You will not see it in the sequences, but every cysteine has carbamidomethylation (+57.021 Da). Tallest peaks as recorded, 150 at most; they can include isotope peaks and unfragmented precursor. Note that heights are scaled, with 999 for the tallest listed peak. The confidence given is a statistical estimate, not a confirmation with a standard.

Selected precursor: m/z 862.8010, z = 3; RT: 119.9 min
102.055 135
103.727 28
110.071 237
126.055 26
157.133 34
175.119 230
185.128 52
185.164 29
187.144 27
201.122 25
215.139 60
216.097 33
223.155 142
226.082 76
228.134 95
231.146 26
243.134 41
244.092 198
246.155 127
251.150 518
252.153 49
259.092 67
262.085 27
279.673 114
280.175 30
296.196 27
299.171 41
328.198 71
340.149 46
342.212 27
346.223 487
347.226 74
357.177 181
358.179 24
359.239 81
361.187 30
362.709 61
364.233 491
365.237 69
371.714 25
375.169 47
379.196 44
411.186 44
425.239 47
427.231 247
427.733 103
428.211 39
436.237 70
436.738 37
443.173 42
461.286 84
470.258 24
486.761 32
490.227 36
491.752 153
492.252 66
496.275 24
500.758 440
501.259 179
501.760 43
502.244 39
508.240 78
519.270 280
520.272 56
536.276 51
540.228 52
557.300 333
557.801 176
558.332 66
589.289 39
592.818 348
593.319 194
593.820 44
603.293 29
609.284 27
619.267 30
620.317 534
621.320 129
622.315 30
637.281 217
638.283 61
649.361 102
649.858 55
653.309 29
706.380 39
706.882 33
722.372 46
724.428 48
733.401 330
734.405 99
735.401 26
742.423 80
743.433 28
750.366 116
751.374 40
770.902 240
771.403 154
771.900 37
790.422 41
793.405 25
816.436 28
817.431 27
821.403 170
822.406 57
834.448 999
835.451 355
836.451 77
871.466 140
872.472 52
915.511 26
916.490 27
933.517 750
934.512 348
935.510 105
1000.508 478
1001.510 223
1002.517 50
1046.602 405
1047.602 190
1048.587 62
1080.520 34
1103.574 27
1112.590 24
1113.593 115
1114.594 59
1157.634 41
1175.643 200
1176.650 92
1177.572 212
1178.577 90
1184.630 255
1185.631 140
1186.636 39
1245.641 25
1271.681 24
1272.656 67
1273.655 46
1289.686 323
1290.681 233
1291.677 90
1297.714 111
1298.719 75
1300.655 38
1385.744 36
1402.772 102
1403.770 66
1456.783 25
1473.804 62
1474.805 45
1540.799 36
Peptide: HLLPPPSEELALNELVTLTCLAR (confidence 99%)
Mods: only the fixed ones
Chemical formula: C115H192N30O35S
Theoretical neutral mass: 2585.3887 Da
Precursor error: -2.9 ppm
Intensity explained: 90%
Order not shown by the fragments: H1-L2
Peak identities:
y7: 834.45
y8: 933.52
y5: 620.32
b2: 251.15
b3: 364.23
b3-H2O: 346.22
b9: 1000.51
b9^2: 500.76
y9: 1046.60
y7 13C: 835.45
b11^2: 592.82
y8 13C: 934.51
b10^2: 557.30
y6: 733.40
y11: 1289.69
y4: 519.27
b11: 1184.63
b8-H2O^2: 427.23
b14^2: 770.90
H immonium: 110.07
y11 13C: 1290.68
y1: 175.12
b9 13C: 1001.51
internal-PPPSEE: 637.28
y10: 1175.64
internal-NE: 244.09
b11^2 13C: 593.32
y9 13C: 1047.60
internal-LNE: 357.18
y4-H2O: 501.26
b10^2 13C: 557.80
b14^2 13C: 771.40
b9-H2O^2: 491.75
a2: 223.16
b8: 871.47
b11 13C: 1185.63
E immonium: 102.06
y5 13C: 621.32
y2: 246.16
b10: 1113.59
b5^2: 279.67
b12: 1297.71
y8 13C2: 935.51
b8-H2O^2 13C: 427.73
y12: 1402.77
b12^2: 649.36
y6 13C: 734.41
internal-LN: 228.13
y10 13C: 1176.65
y11 13C2: 1291.68
b4: 461.29
y3: 359.24
b7: 742.42
internal-PPPSE: 508.24
y7 13C2: 836.45
internal-NE-H2O: 226.08
b12 13C: 1298.72
b3-H2O 13C: 347.23
b6^2: 328.20
b8^2: 436.24
b3 13C: 365.24
y11-NH3: 1272.66
internal-EE: 259.09
y12 13C: 1403.77
b9-H2O^2 13C: 492.25
y13: 1473.80
internal-PPPSEE 13C: 638.28
b7-H2O^2: 362.71
internal-TL: 215.14
b10 13C: 1114.59
y4 13C: 520.27
b12^2 13C: 649.86
internal-LA: 185.13
b8 13C: 872.47
internal-PPSEE: 540.23
b9 13C2: 1002.52
b2 13C: 252.15
internal-LTC: 375.17
y11-NH3 13C: 1273.66
y13 13C: 1474.81
b11^2 13C2: 593.82
internal-PPPS: 379.20
internal-PPSE: 411.19
internal-PSEE: 443.17
internal-ALN: 299.17
y10-H2O: 1157.63
internal-EL: 243.13
b11 13C2: 1186.64
y4-NH3: 502.24
b13^2: 706.38
internal-ALNE: 428.21
b14^2 13C2: 771.90
b8^2 13C: 436.74
y12-NH3: 1385.74
b14: 1540.80
internal-LA-CO: 157.13
internal-NE-CO: 216.10
b13^2 13C: 706.88
b5^2 13C: 280.18
y5-NH3: 603.29
internal-PPSEEL: 653.31
y7-H2O: 816.44
b7 13C: 743.43
y8-NH3: 916.49
internal-TC: 262.09
y20-NH3^2: 1103.57
y3-NH3: 342.21
internal-TL-CO: 187.14
y8-H2O: 915.51
b4^2: 231.15
b7^2: 371.71
internal-VT: 201.12
y13-NH3: 1456.78
internal-LNE 13C: 358.18
internal-LNEL: 470.26
y11-H2O: 1271.68

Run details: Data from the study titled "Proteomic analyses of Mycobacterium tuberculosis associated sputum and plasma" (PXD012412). The study's record names Mycobacterium tuberculosis and Homo sapiens. Sample conditions: extract: FASP tryptic digest. Peptides were generated by digestion with trypsin. Data were collected with HCD fragmentation on Q Exactive.